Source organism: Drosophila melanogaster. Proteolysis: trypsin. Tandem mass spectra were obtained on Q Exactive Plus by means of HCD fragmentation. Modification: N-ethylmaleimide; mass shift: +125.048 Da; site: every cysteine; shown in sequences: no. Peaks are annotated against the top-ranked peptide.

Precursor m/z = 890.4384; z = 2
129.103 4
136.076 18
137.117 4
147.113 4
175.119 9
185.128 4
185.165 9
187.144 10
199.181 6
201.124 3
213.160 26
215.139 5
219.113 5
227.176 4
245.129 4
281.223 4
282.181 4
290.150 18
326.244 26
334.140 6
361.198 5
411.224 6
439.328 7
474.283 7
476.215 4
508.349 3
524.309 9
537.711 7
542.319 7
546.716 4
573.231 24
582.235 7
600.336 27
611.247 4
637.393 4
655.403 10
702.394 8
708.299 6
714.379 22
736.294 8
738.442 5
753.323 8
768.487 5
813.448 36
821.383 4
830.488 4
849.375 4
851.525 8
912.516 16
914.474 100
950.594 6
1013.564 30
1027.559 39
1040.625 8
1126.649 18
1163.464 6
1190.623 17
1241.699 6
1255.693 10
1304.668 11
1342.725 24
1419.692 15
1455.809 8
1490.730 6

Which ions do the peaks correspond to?
136.076 -> imm(Y), 175.119 -> y1, 219.113 -> AF internal, 290.150 -> b3, 334.140 -> FAD internal, 361.198 -> y2, 474.283 -> y3, 476.215 -> b5, 573.231 -> b6-NH3, 702.394 -> y5, 736.294 -> b7-NH3, 753.323 -> b7, 849.375 -> b8-NH3, 914.474 -> y7, 1027.559 -> y8, 1190.623 -> y9, 1304.668 -> y10, 1419.692 -> b13, 1490.730 -> y12

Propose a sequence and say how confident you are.
AAFADNYLPDEVLWR (confident, 99%)
Probable co-eluting peptide: VLIISELTVVNPGAEVK, 2+, precursor 891.03. Ions: 147.113 -> y1, 213.160 -> b2, 326.244 -> b3, 439.328 -> b4, 600.336 -> y6, 655.403 -> b6, 714.379 -> y7, 768.487 -> b7, 813.448 -> y8, 912.516 -> y9, 1013.564 -> y10, 1126.649 -> y11, 1255.693 -> y12, 1342.725 -> y13, 1455.809 -> y14